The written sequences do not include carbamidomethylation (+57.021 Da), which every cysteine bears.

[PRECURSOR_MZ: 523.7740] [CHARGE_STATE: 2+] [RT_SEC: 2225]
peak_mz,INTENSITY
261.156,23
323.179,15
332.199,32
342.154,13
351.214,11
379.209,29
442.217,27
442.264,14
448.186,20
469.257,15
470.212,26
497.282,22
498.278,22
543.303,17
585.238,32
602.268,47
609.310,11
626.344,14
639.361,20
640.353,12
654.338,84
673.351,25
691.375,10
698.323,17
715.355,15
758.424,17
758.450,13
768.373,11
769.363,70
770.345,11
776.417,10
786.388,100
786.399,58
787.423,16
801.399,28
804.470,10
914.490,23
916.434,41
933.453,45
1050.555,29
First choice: LFALHGFQN
ID confidence: 0.99
Modified residues: none
Elemental formula: C50H71N13O12
Monoisotopic mass: 1045.5345 Da
Intensity explained: 54%
Cleavages seen: 6 of 8
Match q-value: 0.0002
Protein match: TetR-family transcriptional regulator (CCNA_02161, A0A0H3C9Q1)
Residues: 33-41
Species: Caulobacter vibrioides
Observed mass: 1045.533 Da
Termini: one end was not made by the enzyme
Order taken from the database: H5-G6, F7-Q8
Explained peaks: [(261.156, "b2"), (332.199, "b3"), (342.154, "int. HGF"), (379.209, "int. ALHG"), (448.186, "y4-NH3"), (469.257, "int. FALH"), (470.212, "int. HGFQ"), (585.238, "y5-NH3"), (602.268, "y5"), (639.361, "b6"), (698.323, "y6-NH3"), (715.355, "y6"), (769.363, "y7-NH3"), (786.388, "y7"), (914.490, "b8"), (916.434, "y8-NH3"), (933.453, "y8")]

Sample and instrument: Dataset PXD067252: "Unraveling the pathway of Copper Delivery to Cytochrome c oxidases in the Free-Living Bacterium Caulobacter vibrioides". Sample organism: Caulobacter vibrioides NA1000. Enzymatic digestion was performed using trypsin. Analysis was carried out on timsTOF Pro.